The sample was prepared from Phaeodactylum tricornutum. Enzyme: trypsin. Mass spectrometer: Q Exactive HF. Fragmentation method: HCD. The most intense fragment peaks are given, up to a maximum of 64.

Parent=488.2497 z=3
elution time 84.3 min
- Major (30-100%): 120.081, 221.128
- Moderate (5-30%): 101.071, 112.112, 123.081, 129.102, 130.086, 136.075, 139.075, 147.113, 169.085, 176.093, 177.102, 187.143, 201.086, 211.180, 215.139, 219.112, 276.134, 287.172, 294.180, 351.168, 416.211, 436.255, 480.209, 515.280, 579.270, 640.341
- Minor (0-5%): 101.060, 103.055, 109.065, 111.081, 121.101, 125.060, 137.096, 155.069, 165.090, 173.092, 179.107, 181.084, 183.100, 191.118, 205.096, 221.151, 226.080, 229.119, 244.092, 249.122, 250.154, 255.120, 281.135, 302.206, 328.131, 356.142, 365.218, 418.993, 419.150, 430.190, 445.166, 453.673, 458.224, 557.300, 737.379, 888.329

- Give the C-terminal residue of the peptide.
  Lysine, K.

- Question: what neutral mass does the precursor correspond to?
  Taking the proton mass 1.00728 off the m/z and then multiplying by 3 gives 1461.727 Da.

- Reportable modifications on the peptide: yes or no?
  Yes, the peptide bears oxidation on M12.

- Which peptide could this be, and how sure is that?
  TLENVLDVVEGM[+15.9949]K
Conf.: 0.90

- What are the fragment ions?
  129.10 = y1-H2O, 130.09 = y1-NH3, 147.11 = y1, 187.14 = a2, 215.14 = b2, 281.14 = y5-H2O²⁺, 287.17 = y3-CH4SO, 351.17 = y3, 416.21 = y4-CH4SO, 458.22 = b4, 480.21 = y4, 515.28 = y5-CH4SO, 557.30 = b5, 579.27 = y5

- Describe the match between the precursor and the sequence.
  theoretical_mz=488.2534; error=-7.7 ppm.

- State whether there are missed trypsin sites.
  Missed cleavages: none.

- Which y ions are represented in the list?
  y1, y3, y4 and y5.